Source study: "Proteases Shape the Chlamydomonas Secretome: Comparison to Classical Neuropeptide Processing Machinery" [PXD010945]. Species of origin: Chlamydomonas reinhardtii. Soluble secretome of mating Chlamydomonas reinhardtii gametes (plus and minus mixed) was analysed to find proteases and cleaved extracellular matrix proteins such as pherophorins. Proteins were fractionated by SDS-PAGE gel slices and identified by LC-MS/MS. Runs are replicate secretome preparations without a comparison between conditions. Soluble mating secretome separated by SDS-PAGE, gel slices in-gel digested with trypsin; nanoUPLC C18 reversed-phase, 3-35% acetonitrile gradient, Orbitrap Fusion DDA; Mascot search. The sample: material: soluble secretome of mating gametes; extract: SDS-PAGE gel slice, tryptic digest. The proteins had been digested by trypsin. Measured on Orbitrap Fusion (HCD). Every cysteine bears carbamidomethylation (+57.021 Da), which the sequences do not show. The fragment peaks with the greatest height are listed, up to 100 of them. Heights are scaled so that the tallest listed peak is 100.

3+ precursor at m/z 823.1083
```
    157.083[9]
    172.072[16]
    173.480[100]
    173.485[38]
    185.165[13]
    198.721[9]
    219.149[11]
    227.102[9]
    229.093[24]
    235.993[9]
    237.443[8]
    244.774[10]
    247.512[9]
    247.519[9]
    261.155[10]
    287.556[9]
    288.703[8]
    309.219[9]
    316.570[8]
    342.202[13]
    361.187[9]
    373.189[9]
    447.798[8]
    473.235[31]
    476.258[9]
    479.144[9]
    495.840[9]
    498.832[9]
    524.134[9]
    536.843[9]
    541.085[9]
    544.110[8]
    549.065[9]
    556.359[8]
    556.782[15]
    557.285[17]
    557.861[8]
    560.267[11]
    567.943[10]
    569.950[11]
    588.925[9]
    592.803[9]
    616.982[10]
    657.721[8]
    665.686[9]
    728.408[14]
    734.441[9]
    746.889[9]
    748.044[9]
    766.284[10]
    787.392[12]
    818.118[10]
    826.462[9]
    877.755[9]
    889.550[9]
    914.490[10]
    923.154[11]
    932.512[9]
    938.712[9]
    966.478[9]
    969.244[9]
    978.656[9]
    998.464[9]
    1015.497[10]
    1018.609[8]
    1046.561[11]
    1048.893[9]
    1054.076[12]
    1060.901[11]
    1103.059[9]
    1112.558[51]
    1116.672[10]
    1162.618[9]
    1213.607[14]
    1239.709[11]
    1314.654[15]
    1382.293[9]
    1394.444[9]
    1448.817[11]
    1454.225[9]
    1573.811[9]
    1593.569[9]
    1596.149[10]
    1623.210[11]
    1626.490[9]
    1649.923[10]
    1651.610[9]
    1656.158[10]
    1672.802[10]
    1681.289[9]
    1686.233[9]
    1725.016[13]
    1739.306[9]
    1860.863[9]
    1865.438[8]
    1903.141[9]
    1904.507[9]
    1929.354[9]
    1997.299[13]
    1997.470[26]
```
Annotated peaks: 1112.558 is y10; 473.235 is y4; 229.093 is b3; 557.285 is y10 2+ M+1; 172.072 is b2; 1314.654 is y12; 556.782 is y10 2+; 1213.607 is y11; 787.392 is y7; 560.267 is y5; 261.155 is y2; 1015.497 is y9
Peptide: NGGLATALVLSGVTTPEVLNSPDNK 90%
Precursor mass error: +2.6 ppm
Share of listed intensity explained: 19%
Cleavages seen: 10 of 24
Observed mass: 2466.303 Da
Order taken from the database: N1-G2, L4-V13, E17-V18, L19-N20, P22-D23, N24-K25